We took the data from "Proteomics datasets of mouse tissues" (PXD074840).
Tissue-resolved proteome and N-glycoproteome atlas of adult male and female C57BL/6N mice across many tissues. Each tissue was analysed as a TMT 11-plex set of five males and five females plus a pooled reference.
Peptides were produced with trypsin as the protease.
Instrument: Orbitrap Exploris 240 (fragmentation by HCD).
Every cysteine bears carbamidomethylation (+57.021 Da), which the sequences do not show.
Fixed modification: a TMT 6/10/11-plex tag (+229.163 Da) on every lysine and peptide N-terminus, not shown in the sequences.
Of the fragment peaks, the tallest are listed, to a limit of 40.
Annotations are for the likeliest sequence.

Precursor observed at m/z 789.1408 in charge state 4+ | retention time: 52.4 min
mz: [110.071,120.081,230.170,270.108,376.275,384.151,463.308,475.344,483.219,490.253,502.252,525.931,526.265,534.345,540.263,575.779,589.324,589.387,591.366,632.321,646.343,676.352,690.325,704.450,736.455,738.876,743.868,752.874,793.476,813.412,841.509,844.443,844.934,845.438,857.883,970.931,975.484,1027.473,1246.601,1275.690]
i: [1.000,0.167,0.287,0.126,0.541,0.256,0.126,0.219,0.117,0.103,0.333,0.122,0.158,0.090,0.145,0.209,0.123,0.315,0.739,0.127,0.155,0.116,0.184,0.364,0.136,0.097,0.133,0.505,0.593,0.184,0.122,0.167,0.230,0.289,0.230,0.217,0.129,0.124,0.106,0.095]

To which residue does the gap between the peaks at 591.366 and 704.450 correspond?
Here the gap is 113.084, a match for leucine or isoleucine (L/I) with its residue mass of 113.084.

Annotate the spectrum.
* 376.28 = y1
* 463.31 = y2
* 534.35 = y3
* 591.37 = y4
* 704.45 = y5
* 841.51 = y6
* 490.25 = b2
* 589.32 = b3
* 646.34 = b4
* 844.44 = b6
* 975.48 = b7
* 1246.60 = b10
* 857.88 = b14++
* 970.93 = b16++
* 1027.47 = b17++
* 110.07 = H immonium
* 230.17 = tag ion

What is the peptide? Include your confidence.
1. MEVGPTMVGDEHSDPELMQHLGASK - 99%